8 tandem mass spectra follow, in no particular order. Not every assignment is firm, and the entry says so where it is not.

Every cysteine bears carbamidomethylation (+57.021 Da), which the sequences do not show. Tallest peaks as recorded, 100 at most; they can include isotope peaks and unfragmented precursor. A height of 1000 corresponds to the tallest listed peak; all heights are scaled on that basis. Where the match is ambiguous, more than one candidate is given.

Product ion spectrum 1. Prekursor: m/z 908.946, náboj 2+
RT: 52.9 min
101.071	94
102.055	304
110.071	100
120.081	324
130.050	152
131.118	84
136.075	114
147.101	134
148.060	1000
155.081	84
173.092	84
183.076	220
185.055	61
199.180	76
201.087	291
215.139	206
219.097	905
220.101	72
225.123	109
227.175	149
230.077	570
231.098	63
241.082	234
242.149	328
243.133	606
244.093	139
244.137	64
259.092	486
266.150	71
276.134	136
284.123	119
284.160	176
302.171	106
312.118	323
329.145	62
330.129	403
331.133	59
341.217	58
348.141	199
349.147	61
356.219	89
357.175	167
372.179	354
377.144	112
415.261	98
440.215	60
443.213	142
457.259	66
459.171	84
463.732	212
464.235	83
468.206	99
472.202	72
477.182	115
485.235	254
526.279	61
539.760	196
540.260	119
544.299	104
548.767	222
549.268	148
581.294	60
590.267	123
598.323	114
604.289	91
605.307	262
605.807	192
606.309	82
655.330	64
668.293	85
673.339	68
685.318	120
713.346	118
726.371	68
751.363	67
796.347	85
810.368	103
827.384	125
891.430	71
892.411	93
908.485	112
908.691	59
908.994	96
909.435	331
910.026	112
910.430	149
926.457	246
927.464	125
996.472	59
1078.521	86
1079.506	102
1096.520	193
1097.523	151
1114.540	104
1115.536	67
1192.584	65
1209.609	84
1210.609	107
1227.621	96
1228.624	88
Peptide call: LQNELDNVSTLLEEAE
Chance of being right: 99%
Modified residues: none
Theoretical neutral mass: 1815.8738 Da
Bonds covered: 12 of 15
Taxon: Homo sapiens
Residues whose order the peaks leave open: L1-Q2, N3-E4, S9-T10
Peaks accounted for: {"101.071": "immonium Q", "102.055": "immonium E", "130.050": "y1-H2O", "148.060": "y1", "201.087": "y2-H2O", "219.097": "y2", "220.101": "y2 iso1", "225.123": "b2-NH3", "242.149": "b2", "284.160": "internal STL-H2O", "302.171": "internal STL", "329.145": "internal DNV", "330.129": "y3-H2O", "331.133": "y3-H2O iso1", "348.141": "y3", "349.147": "y3 iso1", "356.219": "internal LLE", "357.175": "internal NEL", "372.179": "internal LEE", "443.213": "internal LEEA", "459.171": "y4-H2O", "468.206": "b4-NH3", "472.202": "internal NELD", "477.182": "y4", "485.235": "b4", "581.294": "b5-NH3", "590.267": "y5", "598.323": "b5", "713.346": "b6", "810.368": "b7-NH3", "827.384": "b7", "891.430": "y8", "926.457": "b8", "927.464": "b8 iso1", "996.472": "b9-NH3", "1096.520": "b10-H2O", "1097.523": "b10-H2O iso1", "1114.540": "b10", "1115.536": "b10 iso1", "1209.609": "b11-H2O", "1210.609": "b11-H2O iso1", "1227.621": "b11", "1228.624": "b11 iso1"}

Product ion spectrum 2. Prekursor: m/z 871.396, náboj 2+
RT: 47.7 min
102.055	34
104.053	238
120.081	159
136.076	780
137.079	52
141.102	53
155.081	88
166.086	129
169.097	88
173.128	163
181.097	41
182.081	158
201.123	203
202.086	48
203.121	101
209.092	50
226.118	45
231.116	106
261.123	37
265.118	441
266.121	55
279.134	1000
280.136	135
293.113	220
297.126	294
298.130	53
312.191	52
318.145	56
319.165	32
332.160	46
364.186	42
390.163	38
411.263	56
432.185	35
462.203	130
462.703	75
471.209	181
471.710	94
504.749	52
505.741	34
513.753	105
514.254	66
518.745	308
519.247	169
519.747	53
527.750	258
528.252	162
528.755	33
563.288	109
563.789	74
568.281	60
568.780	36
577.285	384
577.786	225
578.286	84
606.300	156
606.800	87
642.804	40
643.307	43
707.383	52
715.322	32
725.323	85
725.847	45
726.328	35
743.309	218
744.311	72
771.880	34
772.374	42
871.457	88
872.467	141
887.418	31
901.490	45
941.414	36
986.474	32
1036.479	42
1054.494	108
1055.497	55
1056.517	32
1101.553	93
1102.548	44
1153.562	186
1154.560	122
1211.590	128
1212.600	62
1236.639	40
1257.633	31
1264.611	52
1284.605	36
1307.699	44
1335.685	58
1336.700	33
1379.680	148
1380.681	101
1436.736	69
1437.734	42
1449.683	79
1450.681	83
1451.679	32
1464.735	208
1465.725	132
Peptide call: YEPGYNSSHPTIVMF
Chance of being right: 55%
Peaks accounted for: {"102.055": "immonium E", "104.053": "immonium M", "120.081": "immonium F", "136.076": "immonium Y", "137.079": "immonium Y iso1", "166.086": "y1", "265.118": "a2", "266.121": "a2 iso1", "293.113": "b2", "297.126": "y2", "298.130": "y2 iso1", "312.191": "internal PTI", "318.145": "internal PGY", "390.163": "b3", "411.263": "internal PTIV", "432.185": "internal PGYN", "707.383": "y6", "1449.683": "y13", "1450.681": "y13 iso1", "1451.679": "y13 iso2"}

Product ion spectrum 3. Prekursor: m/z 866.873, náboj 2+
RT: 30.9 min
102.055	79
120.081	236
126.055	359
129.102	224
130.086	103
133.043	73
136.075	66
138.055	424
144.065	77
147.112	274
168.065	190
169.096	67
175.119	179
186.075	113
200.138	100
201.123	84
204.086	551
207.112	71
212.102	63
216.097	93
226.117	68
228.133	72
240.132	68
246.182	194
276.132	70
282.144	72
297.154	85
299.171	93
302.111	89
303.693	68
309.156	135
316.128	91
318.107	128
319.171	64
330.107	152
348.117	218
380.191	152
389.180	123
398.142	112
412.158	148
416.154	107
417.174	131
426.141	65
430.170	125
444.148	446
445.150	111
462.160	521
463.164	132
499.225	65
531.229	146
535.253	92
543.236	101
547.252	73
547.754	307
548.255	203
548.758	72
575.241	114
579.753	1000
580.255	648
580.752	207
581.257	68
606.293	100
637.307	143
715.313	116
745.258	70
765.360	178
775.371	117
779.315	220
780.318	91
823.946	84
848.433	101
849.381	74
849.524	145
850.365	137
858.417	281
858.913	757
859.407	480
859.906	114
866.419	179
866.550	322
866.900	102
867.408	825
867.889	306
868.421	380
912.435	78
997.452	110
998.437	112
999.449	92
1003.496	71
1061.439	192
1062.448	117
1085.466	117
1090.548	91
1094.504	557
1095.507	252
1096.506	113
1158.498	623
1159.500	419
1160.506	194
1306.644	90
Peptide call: EW(+31.99)NLPPNAPACM(+15.99)ER
Chance of being right: 85%
Modified residues: dioxidation on W2 and oxidation on M12
Theoretical neutral mass: 1731.7345 Da
Bonds covered: 6 of 13
Taxon: Homo sapiens
Residues whose order the peaks leave open: E1-W2, P6-A8, P9-E13
Peaks accounted for: {"102.055": "a1", "133.043": "immonium C(cam)", "175.119": "y1", "240.132": "internal APA", "309.156": "internal PPN", "330.107": "b2-H2O", "348.117": "b2", "380.191": "internal PPNA", "444.148": "b3-H2O", "445.150": "b3-H2O iso1", "462.160": "b3", "463.164": "b3 iso1", "499.225": "y9-CH4SO^2", "531.229": "y9^2", "547.252": "a4", "547.754": "y10-CH4SO^2", "548.255": "y10-CH4SO^2 iso1", "548.758": "y10-CH4SO^2 iso2", "575.241": "b4", "579.753": "y10^2", "580.255": "y10^2 iso1", "580.752": "y10^2 iso2", "581.257": "y10^2 iso3", "715.313": "y6-CH4SO", "779.315": "y6", "780.318": "y6 iso1", "997.452": "y9-CH4SO", "1061.439": "y9", "1062.448": "y9 iso1", "1094.504": "y10-CH4SO", "1095.507": "y10-CH4SO iso1", "1096.506": "y10-CH4SO iso2", "1158.498": "y10", "1159.500": "y10 iso1", "1160.506": "y10 iso2"}

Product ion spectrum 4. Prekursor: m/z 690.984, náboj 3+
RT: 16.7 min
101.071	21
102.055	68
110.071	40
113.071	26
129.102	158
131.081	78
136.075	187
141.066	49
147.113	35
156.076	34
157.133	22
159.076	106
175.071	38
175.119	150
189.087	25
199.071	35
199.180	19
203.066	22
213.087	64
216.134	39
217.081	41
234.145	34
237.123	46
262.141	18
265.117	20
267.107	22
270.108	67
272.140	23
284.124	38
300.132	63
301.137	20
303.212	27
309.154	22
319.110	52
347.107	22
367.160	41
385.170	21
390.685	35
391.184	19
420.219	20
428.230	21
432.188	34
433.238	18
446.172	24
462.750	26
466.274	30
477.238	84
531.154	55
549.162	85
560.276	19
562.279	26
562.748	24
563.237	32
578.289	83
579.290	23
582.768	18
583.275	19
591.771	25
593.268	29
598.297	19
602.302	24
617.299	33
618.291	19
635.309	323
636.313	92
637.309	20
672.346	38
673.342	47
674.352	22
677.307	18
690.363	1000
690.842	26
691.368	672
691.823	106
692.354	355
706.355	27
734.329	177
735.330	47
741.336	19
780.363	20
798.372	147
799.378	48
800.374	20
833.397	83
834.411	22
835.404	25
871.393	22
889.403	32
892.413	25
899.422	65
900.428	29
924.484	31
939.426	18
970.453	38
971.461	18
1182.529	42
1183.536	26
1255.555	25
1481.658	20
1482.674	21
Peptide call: ASESSKPW(+15.99)PDATYGTGSASR
Chance of being right: 70%
Close rivals: ASESSKP(+15.99)WPDATYGTGSASR, 5%
Peaks accounted for (top candidate): {"102.055": "immonium E", "131.081": "a2", "136.075": "immonium Y", "141.066": "b2-H2O", "159.076": "b2", "175.071": "internal SS", "175.119": "y1", "189.087": "internal SE-CO", "199.071": "internal SE-H2O", "213.087": "internal PD", "216.134": "internal SK", "217.081": "internal SE", "237.123": "internal TY-CO", "265.117": "internal TY", "270.108": "b3-H2O", "272.140": "internal PW(+15.99)-CO", "284.124": "internal PDA", "300.132": "internal PW(+15.99)", "301.137": "internal PW(+15.99) iso1", "309.154": "y7-H2O^2", "385.170": "internal PDAT", "390.685": "y8-H2O^2", "391.184": "y8-H2O^2 iso1", "420.219": "y4", "428.230": "internal KPW(+15.99)", "477.238": "y5", "560.276": "y6-H2O", "578.289": "y6", "579.290": "y6 iso1", "582.768": "y12-H2O^2", "591.771": "y12^2", "617.299": "y7-H2O", "635.309": "y7", "636.313": "y7 iso1", "741.336": "y14^2", "780.363": "y8-H2O", "798.372": "y8", "799.378": "y8 iso1", "871.393": "b8-H2O", "889.403": "b8", "892.413": "y17^2", "899.422": "y9", "900.428": "y9 iso1", "970.453": "y10", "971.461": "y10 iso1", "1182.529": "y12", "1183.536": "y12 iso1", "1255.555": "b12-H2O", "1481.658": "y14"}

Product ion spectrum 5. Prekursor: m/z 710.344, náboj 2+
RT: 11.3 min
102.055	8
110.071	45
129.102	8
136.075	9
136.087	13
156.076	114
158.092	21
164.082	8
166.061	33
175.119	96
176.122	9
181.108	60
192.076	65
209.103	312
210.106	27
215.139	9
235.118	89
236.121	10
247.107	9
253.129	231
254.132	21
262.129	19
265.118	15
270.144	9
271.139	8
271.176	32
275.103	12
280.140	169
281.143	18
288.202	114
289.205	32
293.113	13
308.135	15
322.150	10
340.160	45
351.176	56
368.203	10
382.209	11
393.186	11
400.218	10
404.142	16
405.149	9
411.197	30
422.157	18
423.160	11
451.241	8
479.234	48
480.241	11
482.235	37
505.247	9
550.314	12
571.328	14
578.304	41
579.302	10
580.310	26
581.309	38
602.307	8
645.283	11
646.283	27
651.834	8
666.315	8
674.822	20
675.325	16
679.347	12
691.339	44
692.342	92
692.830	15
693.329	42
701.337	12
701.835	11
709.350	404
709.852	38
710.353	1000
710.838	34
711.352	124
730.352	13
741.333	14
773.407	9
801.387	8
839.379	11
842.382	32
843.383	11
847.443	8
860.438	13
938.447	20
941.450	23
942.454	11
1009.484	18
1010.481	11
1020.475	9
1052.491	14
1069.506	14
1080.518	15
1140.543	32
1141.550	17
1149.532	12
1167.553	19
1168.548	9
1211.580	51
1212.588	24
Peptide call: AHAAQVTCVAASPH
Chance of being right: 99%
Modified residues: only the fixed ones
Theoretical neutral mass: 1418.6725 Da
Bonds covered: 13 of 13
Taxon: Homo sapiens
Residues whose order the peaks leave open: none
Peaks accounted for: {"110.071": "immonium H", "156.076": "y1", "181.108": "a2", "209.103": "b2", "210.106": "b2 iso1", "235.118": "y2-H2O", "236.121": "y2-H2O iso1", "253.129": "y2", "254.132": "y2 iso1", "262.129": "b3-H2O", "271.139": "internal AAQ", "280.140": "b3", "281.143": "b3 iso1", "322.150": "y3-H2O", "340.160": "y3", "351.176": "b4", "393.186": "y4-H2O", "400.218": "internal AQVT", "411.197": "y4", "451.241": "a5", "479.234": "b5", "480.241": "b5 iso1", "482.235": "y5", "505.247": "b10^2", "578.304": "b6", "666.315": "y13-NH3^2", "674.822": "y13^2", "675.325": "y13^2 iso1", "679.347": "b7", "701.337": "prec-H2O^2", "701.835": "prec-H2O^2 iso1", "741.333": "y7", "839.379": "b8", "842.382": "y8", "843.383": "y8 iso1", "938.447": "b9", "941.450": "y9", "942.454": "y9 iso1", "1009.484": "b10", "1010.481": "b10 iso1", "1069.506": "y10", "1080.518": "b11", "1140.543": "y11", "1141.550": "y11 iso1", "1167.553": "b12", "1168.548": "b12 iso1", "1211.580": "y12", "1212.588": "y12 iso1"}

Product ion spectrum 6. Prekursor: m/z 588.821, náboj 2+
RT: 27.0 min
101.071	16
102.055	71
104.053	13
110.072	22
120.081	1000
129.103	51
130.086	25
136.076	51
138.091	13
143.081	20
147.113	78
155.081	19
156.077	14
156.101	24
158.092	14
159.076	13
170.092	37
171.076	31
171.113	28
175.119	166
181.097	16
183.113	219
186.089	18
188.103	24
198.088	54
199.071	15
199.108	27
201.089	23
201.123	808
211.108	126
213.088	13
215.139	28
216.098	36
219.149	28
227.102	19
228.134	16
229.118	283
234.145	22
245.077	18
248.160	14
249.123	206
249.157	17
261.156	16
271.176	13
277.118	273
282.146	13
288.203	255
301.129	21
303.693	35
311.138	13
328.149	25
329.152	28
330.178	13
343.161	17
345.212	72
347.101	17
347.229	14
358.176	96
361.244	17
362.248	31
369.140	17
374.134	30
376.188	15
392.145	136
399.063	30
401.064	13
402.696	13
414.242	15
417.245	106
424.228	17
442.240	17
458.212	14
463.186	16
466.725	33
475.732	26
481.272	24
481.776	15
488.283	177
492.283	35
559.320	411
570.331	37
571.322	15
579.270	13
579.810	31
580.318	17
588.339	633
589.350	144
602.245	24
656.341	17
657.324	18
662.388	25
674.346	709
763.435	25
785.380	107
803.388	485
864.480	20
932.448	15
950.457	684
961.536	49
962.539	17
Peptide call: QSPTTGLFPTK
Chance of being right: 85%
Modified residues: none
Theoretical neutral mass: 1175.6186 Da
Bonds covered: 8 of 10
Taxon: Homo sapiens
Residues whose order the peaks leave open: Q1-S2, G6-L7
Peaks accounted for: {"101.071": "a1", "120.081": "immonium F", "129.103": "y1-H2O", "130.086": "y1-NH3", "147.113": "y1", "188.103": "a2", "198.088": "b2-H2O", "199.071": "b2-NH3", "216.098": "b2", "248.160": "y2", "345.212": "y3", "424.228": "y8-NH3^2", "481.272": "y9^2", "481.776": "y9^2 iso1", "492.283": "y4", "579.810": "prec-H2O^2", "662.388": "y6", "763.435": "y7", "864.480": "y8", "961.536": "y9", "962.539": "y9 iso1"}

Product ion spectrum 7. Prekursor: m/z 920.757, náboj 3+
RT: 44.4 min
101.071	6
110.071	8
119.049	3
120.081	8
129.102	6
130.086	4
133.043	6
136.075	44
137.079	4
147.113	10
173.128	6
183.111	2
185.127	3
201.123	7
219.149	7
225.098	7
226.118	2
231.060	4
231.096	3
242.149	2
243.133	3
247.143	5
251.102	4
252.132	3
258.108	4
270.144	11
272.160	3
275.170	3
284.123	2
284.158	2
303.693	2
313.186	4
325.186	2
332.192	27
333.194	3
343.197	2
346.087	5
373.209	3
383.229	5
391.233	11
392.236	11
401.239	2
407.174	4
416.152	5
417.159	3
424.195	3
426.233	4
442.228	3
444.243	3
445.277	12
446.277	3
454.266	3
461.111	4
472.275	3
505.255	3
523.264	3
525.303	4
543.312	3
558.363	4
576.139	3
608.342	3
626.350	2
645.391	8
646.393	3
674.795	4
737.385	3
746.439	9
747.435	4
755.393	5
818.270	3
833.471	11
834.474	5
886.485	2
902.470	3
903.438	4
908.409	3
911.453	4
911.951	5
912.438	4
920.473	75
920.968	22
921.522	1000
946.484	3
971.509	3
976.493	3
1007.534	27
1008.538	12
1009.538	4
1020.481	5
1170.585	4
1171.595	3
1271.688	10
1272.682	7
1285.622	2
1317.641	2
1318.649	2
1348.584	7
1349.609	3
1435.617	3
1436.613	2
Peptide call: VTSIAATELEDDDDDYSSSTSLLGQK
Chance of being right: 99%
Modified residues: none
Theoretical neutral mass: 2759.2509 Da
Bonds covered: 16 of 25
Taxon: Homo sapiens
Residues whose order the peaks leave open: V1-T2, S3-I4, T7-L9, E10-D14
Peaks accounted for: {"101.071": "immonium Q", "129.102": "y1-H2O", "130.086": "y1-NH3", "136.075": "immonium Y", "137.079": "immonium Y iso1", "147.113": "y1", "173.128": "a2", "183.111": "b2-H2O", "185.127": "internal IA", "201.123": "b2", "231.060": "internal DD", "231.096": "internal TE", "243.133": "internal EL", "251.102": "internal YS", "270.144": "b3-H2O", "272.160": "internal SIA", "275.170": "y2", "332.192": "y3", "333.194": "y3 iso1", "343.197": "internal SIAA", "346.087": "internal DDD", "373.209": "internal TSIA", "383.229": "b4-H2O", "401.239": "b4", "445.277": "y4", "446.277": "y4 iso1", "454.266": "b5-H2O", "461.111": "internal DDDD", "472.275": "b5", "525.303": "b6-H2O", "543.312": "b6", "558.363": "y5", "626.350": "b7-H2O", "645.391": "y6", "646.393": "y6 iso1", "746.439": "y7", "755.393": "b8-H2O", "833.471": "y8", "834.474": "y8 iso1", "886.485": "b9", "1007.534": "y10", "1008.538": "y10 iso1", "1009.538": "y10 iso2", "1170.585": "y11", "1171.595": "y11 iso1", "1285.622": "y12"}

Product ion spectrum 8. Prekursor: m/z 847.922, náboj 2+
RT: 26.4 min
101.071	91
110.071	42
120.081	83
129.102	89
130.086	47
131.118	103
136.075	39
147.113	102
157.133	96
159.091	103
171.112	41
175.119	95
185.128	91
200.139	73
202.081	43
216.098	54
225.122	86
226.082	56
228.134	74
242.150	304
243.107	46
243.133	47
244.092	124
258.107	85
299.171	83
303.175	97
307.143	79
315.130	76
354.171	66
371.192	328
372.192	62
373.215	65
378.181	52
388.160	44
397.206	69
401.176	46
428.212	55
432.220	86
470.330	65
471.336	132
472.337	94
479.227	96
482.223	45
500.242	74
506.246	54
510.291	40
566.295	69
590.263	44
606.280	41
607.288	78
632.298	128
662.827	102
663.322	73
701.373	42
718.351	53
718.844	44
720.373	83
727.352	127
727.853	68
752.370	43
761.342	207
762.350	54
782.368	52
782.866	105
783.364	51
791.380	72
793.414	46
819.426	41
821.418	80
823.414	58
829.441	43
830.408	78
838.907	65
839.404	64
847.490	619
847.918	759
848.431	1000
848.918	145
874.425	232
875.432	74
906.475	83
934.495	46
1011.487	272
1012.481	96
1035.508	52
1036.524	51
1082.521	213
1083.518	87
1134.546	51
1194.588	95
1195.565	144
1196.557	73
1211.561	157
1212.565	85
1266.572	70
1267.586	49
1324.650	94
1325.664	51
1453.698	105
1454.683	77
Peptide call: IQELEAHLEAEEGAR
Chance of being right: 99%
Modified residues: none
Theoretical neutral mass: 1693.8271 Da
Bonds covered: 12 of 14
Taxon: Homo sapiens
Residues whose order the peaks leave open: A10-E11, G13-A14
Peaks accounted for: {"101.071": "immonium Q", "110.071": "immonium H", "175.119": "y1", "225.122": "b2-NH3", "242.150": "b2", "243.133": "internal EL", "258.107": "internal QE", "303.175": "y3", "354.171": "b3-NH3", "371.192": "b3", "372.192": "b3 iso1", "432.220": "y4", "506.246": "y9^2", "606.280": "y11^2", "632.298": "y6", "662.827": "y12^2", "718.351": "y13-H2O^2", "718.844": "y13-NH3^2", "727.352": "y13^2", "727.853": "y13^2 iso1", "761.342": "y7", "762.350": "y7 iso1", "782.368": "y14-H2O^2", "782.866": "y14-NH3^2", "783.364": "y14-NH3^2 iso1", "791.380": "y14^2", "793.414": "a7", "821.418": "b7", "838.907": "prec-H2O^2", "839.404": "prec-H2O^2 iso1", "847.918": "prec^2", "874.425": "y8", "875.432": "y8 iso1", "934.495": "b8", "1011.487": "y9", "1082.521": "y10", "1083.518": "y10 iso1", "1211.561": "y11", "1212.565": "y11 iso1", "1324.650": "y12", "1325.664": "y12 iso1", "1453.698": "y13"}

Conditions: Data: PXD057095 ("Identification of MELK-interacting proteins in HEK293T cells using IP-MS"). The biological source of the sample is Homo sapiens. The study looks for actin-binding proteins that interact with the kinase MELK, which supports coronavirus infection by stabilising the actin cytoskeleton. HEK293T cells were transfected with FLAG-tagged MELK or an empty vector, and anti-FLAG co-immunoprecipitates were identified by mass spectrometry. Proteins were proteolysed with trypsin. Run on Q Exactive HF, fragmented with HCD.